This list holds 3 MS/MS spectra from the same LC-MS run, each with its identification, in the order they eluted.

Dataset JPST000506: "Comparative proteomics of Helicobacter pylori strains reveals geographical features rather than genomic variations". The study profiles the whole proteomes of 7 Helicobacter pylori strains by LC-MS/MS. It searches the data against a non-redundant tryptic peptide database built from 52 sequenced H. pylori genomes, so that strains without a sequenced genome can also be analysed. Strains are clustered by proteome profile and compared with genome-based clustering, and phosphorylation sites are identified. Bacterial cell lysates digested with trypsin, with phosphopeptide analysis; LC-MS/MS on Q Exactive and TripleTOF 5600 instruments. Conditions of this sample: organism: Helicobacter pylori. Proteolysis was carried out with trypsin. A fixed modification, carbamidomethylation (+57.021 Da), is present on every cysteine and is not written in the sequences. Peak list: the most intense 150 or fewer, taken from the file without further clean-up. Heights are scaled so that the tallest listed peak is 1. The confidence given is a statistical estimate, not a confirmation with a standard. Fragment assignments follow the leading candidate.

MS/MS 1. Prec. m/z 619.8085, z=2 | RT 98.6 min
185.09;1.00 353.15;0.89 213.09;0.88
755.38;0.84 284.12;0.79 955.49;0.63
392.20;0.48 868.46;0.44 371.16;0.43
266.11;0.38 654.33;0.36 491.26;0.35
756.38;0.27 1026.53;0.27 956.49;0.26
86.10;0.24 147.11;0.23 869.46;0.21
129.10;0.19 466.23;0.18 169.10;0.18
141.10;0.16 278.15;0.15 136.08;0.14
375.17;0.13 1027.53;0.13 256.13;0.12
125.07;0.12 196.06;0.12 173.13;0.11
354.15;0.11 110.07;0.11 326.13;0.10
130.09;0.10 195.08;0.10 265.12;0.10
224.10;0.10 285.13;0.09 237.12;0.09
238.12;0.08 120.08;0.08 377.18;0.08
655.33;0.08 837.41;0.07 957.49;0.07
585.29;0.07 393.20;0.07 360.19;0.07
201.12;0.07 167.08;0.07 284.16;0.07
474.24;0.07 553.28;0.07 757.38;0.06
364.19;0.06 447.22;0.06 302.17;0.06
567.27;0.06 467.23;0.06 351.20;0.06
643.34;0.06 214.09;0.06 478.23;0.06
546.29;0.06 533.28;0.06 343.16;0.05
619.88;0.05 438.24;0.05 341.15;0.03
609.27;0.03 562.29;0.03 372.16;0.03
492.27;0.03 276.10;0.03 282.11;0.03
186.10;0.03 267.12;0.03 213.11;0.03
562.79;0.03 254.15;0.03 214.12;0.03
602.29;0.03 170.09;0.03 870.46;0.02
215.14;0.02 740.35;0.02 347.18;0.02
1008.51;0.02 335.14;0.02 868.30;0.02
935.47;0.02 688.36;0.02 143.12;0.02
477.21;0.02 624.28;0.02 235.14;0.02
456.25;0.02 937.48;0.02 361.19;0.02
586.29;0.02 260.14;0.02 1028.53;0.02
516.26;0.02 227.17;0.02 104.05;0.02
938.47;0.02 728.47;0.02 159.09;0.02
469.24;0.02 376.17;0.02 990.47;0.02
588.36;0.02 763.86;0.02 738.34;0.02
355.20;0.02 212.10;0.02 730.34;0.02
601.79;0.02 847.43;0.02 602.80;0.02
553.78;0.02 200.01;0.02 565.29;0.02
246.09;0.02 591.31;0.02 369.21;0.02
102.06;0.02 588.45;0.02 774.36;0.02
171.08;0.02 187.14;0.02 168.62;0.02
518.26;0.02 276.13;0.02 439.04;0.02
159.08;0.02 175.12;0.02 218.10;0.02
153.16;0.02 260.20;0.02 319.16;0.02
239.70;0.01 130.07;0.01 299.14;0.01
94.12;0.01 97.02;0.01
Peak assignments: 147.11 (y1+ +K); 278.15 (y2+ +M); 392.20 (y3+ +N); 491.26 (y4+ +V); 654.33 (y5+ +Y); 755.38 (y6+ +T); 868.46 (y7+ +I); 955.49 (y8+ +S); 1026.53 (y9+ +A); 562.29 (y10++ +P); 213.09 (b2+ +DP); 284.12 (b3+ +A); 371.16 (b4+ +S); 585.29 (b6+ +IT); 129.10 (y1-H2O+); 130.09 (y1-NH3+); 260.14 (y2-H2O+); 375.17 (y3-NH3+); 474.24 (y4-NH3+); 738.34 (y6-NH3+); 937.48 (y8-H2O+); 938.47 (y8-NH3+); 469.24 (y8-H2O++); 553.28 (y10-H2O++); 195.08 (b2-H2O+); 266.11 (b3-H2O+); 353.15 (b4-H2O+); 466.23 (b5-H2O+); 567.27 (b6-H2O+); 730.34 (b7-H2O+); 185.09 (a2+); 256.13 (a3+); 343.16 (a4+); 141.10 (PA-CO internal); 159.08 (AS internal); 169.10 (PA internal); 173.13 (SI-CO internal); 187.14 (IT-CO internal); 201.12 (SI internal); 214.12 (VN internal); 215.14 (IT internal); 218.10 (NM-CO internal); 237.12 (TY-CO internal); 246.09 (NM internal); 265.12 (TY internal); 284.16 (SIT-H2O internal); 302.17 (SIT internal); 364.19 (TYV internal); 369.21 (PASI internal); 377.18 (YVN internal); 478.23 (TYVN internal); 86.10 (imm(L/I)); 104.05 (imm(M)); 136.08 (imm(Y)); 186.10 (a2+ isotope); 214.09 (b2+ isotope); 267.12 (b3-H2O+ isotope); 285.13 (b3+ isotope); 354.15 (b4-H2O+ isotope); 372.16 (b4+ isotope); 376.17 (y3-NH3+ isotope); 393.20 (y3+ isotope); 467.23 (b5-H2O+ isotope); 492.27 (y4+ isotope); 553.78 (y10-H2O++ isotope); 562.79 (y10++ isotope); 586.29 (b6+ isotope); 655.33 (y5+ isotope); 756.38 (y6+ isotope); 757.38 (y6+ 2nd isotope); 869.46 (y7+ isotope); 956.49 (y8+ isotope); 957.49 (y8+ 2nd isotope); 1027.53 (y9+ isotope); 1028.53 (y9+ 2nd isotope)
Candidates: {"DPASITYVNMK": 0.99}

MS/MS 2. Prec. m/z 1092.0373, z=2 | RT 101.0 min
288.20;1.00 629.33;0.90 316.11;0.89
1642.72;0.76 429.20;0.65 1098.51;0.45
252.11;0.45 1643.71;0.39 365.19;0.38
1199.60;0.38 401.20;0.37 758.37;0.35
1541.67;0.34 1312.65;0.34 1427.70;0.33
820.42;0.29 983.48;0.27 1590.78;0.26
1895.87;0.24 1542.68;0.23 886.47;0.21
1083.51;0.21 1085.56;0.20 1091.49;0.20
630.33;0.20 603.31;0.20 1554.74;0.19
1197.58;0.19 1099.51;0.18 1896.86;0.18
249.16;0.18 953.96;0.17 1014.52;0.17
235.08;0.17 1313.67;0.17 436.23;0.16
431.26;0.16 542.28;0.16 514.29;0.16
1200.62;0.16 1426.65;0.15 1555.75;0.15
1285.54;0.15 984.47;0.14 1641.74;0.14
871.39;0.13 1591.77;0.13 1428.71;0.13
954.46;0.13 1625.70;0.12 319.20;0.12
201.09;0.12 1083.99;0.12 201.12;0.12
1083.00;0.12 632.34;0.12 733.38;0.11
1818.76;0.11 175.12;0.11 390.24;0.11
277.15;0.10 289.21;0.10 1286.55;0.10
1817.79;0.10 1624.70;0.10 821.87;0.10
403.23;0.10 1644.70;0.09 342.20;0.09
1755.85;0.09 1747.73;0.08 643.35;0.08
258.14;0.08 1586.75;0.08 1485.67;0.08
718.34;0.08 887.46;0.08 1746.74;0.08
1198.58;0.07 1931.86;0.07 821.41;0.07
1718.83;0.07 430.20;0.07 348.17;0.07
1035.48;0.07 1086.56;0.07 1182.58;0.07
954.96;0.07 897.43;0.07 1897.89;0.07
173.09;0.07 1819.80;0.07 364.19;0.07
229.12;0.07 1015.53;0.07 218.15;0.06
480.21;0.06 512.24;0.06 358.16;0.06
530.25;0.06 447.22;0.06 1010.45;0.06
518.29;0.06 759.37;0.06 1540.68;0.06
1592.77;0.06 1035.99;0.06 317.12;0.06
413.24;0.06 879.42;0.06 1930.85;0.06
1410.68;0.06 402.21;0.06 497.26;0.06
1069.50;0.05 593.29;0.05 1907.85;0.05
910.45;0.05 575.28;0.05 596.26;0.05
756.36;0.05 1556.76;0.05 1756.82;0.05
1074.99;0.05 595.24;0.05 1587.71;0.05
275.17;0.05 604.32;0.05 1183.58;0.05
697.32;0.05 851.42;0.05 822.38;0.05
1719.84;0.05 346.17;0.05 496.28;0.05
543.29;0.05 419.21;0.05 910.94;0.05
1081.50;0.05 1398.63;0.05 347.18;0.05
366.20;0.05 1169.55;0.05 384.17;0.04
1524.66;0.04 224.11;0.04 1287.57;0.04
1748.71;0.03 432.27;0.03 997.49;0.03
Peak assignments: 175.12 (y1+ +R); 288.20 (y2+ +L); 403.23 (y3+ +D); 629.33 (y5+ +PE); 758.37 (y6+ +E); 886.47 (y7+ +K); 1014.52 (y8+ +Q); 1085.56 (y9+ +A); 1199.60 (y10+ +N); 1427.70 (y12+ +DI); 1590.78 (y13+ +Y); 1718.83 (y14+ +Q); 910.45 (y15++ +T); 953.96 (y16++ +S); 1035.48 (y17++ +Y); 277.15 (b2+ +IY); 364.19 (b3+ +S); 593.29 (b5+ +TQ); 756.36 (b6+ +Y); 871.39 (b7+ +D); 1098.51 (b9+ +IN); 1169.55 (b10+ +A); 1554.74 (b13+ +QKE); 1895.87 (b16+ +PED); 997.49 (y8-NH3+); 1182.58 (y10-NH3+); 1410.68 (y12-NH3+); 851.42 (y14-NH3++); 346.17 (b3-H2O+); 447.22 (b4-H2O+); 575.28 (b5-H2O+); 1081.50 (b9-NH3+); 249.16 (a2+); 358.16 (EDL internal); 480.21 (YSTQ internal); 289.21 (y2+ isotope); 630.33 (y5+ isotope); 759.37 (y6+ isotope); 887.46 (y7+ isotope); 910.94 (y15++ isotope); 954.46 (y16++ isotope); 954.96 (y16++ 2nd isotope); 1015.53 (y8+ isotope); 1035.99 (y17++ isotope); 1086.56 (y9+ isotope); 1099.51 (b9+ isotope); 1183.58 (y10-NH3+ isotope); 1428.71 (y12+ isotope); 1555.75 (b13+ isotope); 1556.76 (b13+ 2nd isotope); 1896.86 (b16+ isotope)
Candidates: {"IYSTQYDINAQKEPEDLR": 0.99}
Likely co-fragmented peptide: AEDLITNNDVDYSTNQATAK, charge 2, m/z 1092.01; its peaks: 201.09 (b2+); 218.15 (y2+); 316.11 (b3+); 319.20 (y3+); 390.24 (y4+); 429.20 (b4+); 518.29 (y5+); 542.28 (b5+); 632.34 (y6+); 733.38 (y7+); 820.42 (y8+); 983.48 (y9+); 1197.58 (y11+); 1426.65 (y13+); 1540.68 (y14+); 1641.74 (y15+)

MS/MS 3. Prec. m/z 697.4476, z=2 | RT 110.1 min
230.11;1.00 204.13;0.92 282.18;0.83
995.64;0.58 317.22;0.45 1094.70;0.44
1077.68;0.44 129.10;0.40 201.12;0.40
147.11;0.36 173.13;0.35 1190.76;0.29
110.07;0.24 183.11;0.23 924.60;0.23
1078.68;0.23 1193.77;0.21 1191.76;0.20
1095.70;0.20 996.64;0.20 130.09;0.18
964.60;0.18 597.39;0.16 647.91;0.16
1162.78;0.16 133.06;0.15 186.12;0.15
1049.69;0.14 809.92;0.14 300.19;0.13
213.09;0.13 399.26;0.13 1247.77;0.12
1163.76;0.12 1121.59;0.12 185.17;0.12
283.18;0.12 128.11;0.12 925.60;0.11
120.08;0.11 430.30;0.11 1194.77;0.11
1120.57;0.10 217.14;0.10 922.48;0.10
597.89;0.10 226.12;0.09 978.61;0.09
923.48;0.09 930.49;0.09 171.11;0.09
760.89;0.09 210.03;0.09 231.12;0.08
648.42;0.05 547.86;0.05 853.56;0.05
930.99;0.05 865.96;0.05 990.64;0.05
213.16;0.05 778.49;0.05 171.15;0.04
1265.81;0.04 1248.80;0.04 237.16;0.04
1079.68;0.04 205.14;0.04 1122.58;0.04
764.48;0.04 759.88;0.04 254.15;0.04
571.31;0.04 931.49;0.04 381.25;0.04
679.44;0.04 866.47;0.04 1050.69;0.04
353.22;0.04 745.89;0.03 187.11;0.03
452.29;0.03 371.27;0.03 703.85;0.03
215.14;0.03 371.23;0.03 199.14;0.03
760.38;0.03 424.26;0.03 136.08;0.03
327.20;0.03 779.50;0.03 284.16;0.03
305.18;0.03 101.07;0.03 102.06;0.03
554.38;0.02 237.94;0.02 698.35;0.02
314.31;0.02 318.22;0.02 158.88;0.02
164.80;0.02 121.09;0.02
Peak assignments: 147.11 (y1+ +K); 204.13 (y2+ +G); 317.22 (y3+ +I); 430.30 (y4+ +I); 853.56 (y8+); 924.60 (y9+ +A); 995.64 (y10+ +A); 1094.70 (y11+ +V); 547.86 (y11++); 1193.77 (y12+ +V); 597.39 (y12++); 647.91 (y13++ +T); 201.12 (b2+ +VT); 300.19 (b3+ +V); 399.26 (b4+ +V); 964.60 (b10+); 1077.68 (b11+ +I); 1190.76 (b12+ +I); 129.10 (y1-H2O+); 130.09 (y1-NH3+); 186.12 (y2-H2O+); 187.11 (y2-NH3+); 978.61 (y10-NH3+); 183.11 (b2-H2O+); 282.18 (b3-H2O+); 381.25 (b4-H2O+); 452.29 (b5-H2O+); 173.13 (a2+); 1049.69 (a11+); 171.11 (VA internal); 171.15 (VV-CO internal); 199.14 (VV internal); 371.23 (TVVA internal); 205.14 (y2+ isotope); 283.18 (b3-H2O+ isotope); 318.22 (y3+ isotope); 597.89 (y12++ isotope); 648.42 (y13++ isotope); 925.60 (y9+ isotope); 996.64 (y10+ isotope); 1050.69 (a11+ isotope); 1078.68 (b11+ isotope); 1079.68 (b11+ 2nd isotope); 1095.70 (y11+ isotope); 1191.76 (b12+ isotope); 1194.77 (y12+ isotope)
Candidates: {"VTVVAARPGLIIGK": 0.99}